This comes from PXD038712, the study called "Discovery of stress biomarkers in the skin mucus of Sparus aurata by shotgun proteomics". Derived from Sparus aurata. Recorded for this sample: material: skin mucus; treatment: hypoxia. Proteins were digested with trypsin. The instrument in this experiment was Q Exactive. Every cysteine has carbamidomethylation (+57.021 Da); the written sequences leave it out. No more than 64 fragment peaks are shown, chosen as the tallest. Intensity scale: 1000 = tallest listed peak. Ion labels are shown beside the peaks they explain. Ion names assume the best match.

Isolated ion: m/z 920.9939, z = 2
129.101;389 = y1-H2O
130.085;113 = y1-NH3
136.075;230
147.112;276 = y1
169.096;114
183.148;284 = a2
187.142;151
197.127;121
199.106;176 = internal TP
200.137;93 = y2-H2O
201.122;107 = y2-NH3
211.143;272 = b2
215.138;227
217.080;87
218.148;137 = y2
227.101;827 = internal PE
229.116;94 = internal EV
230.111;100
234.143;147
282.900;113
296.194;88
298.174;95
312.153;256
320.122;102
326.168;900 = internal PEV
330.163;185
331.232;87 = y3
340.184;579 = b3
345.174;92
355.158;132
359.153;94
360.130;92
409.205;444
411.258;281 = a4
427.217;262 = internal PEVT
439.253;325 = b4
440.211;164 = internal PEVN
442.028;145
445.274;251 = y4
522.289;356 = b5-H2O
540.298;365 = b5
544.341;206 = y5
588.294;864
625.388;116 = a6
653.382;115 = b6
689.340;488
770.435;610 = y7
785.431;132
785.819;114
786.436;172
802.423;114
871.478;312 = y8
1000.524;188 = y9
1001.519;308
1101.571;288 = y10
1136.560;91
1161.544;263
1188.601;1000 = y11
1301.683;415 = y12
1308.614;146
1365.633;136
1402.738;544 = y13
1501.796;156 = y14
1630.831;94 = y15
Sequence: LPEVTISTETPEVNLAK
Reliability: good
Other possibilities: none
Modified residues: none | Molecular formula: C81H137N19O29 | Precursor error: -5.3 ppm | Share of listed intensity explained: 64% | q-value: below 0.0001 | Protein match: Ribosomal RNA-processing protein 43 (EXOSC8, A0A671WR26) | Position in protein: 165-181 | Taxon: Sparus aurata | Residues the ladder does not order: L1-P2, P11-E12
Probably co-isolated: LTDFGFCAQITPEQSK, 2+, precursor 921.44. Ions: b2 = 215.14 | y2 = 234.14 | b3 = 330.16 | y5 = 588.29 | y6 = 689.34 | y7 = 802.42 | y9 = 1001.52 | y10 = 1161.54 | y11 = 1308.61 | y12 = 1365.63